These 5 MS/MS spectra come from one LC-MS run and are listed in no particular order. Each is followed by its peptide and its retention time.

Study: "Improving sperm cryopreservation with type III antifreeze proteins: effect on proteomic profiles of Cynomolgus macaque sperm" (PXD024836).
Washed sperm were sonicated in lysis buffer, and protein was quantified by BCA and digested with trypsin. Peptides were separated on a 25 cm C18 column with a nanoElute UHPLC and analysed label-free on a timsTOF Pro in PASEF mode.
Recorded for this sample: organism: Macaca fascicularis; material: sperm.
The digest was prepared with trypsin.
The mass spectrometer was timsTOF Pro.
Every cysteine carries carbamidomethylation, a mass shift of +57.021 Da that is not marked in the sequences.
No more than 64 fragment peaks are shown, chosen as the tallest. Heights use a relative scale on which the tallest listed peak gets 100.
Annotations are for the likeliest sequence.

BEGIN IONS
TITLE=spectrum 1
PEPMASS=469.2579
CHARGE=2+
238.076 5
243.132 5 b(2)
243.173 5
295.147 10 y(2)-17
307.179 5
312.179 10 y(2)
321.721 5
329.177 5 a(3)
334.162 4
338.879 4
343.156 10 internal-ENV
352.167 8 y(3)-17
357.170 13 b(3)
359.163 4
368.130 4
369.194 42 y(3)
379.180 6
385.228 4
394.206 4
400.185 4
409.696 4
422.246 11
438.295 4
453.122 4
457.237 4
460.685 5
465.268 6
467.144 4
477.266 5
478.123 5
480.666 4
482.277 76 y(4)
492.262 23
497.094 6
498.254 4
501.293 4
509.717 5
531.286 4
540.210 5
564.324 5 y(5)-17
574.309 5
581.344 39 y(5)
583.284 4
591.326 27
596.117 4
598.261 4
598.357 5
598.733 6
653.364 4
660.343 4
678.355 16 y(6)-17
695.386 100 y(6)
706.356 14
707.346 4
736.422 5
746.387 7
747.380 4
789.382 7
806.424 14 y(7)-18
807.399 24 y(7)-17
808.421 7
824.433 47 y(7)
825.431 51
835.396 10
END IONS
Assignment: LENVIGHR (0.99)
RT (min): 21.8

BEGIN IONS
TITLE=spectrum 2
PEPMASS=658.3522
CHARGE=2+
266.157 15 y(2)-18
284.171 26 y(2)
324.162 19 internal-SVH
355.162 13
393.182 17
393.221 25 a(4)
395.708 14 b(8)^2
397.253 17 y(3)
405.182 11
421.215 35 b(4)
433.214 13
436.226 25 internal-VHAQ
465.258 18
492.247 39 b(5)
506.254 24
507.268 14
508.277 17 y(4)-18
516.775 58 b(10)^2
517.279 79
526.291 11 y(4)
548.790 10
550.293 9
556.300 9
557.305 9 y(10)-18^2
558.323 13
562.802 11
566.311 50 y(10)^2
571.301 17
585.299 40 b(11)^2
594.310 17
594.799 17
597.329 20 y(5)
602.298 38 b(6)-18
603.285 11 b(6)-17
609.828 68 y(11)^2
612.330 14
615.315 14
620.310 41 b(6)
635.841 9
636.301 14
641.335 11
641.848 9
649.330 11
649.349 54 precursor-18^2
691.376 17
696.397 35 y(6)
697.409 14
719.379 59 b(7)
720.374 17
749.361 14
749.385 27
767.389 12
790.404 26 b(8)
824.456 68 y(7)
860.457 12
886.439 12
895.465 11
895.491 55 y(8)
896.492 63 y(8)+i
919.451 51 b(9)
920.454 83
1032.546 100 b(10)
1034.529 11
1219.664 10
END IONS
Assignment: PSVHAQVAELHK (0.99)
RT (min): 6.8

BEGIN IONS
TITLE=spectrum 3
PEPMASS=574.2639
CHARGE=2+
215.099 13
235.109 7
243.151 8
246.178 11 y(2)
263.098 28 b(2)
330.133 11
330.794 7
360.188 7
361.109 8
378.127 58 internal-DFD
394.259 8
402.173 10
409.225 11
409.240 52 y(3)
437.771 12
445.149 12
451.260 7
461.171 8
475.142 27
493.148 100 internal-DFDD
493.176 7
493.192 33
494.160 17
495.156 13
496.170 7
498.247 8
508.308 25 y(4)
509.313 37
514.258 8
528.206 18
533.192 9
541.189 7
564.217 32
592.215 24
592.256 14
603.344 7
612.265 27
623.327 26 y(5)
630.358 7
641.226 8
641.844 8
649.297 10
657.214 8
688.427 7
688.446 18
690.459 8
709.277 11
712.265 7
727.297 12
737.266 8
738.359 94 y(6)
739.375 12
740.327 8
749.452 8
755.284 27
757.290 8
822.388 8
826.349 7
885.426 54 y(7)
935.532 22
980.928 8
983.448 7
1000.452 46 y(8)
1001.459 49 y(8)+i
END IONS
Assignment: FDFDDVYVK (0.99)
RT (min): 46.0

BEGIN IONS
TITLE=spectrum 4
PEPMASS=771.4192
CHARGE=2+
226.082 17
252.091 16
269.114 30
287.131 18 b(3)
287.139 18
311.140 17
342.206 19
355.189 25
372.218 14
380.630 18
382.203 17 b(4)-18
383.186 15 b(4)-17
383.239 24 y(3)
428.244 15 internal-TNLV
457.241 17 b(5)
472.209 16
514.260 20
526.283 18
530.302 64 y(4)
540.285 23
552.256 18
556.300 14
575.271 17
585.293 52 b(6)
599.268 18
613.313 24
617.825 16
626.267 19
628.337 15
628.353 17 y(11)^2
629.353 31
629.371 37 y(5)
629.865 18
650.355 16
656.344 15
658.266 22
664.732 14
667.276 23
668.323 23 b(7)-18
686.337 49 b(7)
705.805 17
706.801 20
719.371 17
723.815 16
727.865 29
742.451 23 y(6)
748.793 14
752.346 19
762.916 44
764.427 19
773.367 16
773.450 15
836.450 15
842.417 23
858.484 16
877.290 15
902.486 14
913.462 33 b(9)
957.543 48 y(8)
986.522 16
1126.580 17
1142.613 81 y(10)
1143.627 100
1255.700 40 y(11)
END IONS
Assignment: ASQLGQTNLVFVHK (0.99)
RT (min): 46.1

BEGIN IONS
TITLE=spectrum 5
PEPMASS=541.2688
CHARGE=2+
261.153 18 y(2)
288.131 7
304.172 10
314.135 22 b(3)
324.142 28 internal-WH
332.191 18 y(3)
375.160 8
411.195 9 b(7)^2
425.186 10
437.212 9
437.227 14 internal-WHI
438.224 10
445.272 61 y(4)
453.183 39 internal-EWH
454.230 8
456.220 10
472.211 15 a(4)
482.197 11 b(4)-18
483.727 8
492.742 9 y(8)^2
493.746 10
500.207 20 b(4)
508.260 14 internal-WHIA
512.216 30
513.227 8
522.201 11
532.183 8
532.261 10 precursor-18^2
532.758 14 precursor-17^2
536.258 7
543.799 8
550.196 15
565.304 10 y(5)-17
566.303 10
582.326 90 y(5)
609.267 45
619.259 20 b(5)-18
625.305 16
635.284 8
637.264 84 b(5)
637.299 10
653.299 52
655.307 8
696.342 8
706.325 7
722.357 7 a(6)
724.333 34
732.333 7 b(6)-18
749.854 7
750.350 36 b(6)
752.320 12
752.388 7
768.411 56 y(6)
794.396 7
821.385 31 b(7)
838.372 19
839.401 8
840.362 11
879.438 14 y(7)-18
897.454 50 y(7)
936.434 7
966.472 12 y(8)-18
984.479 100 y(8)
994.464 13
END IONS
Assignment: PSEWHIANK (0.99)
RT (min): 31.4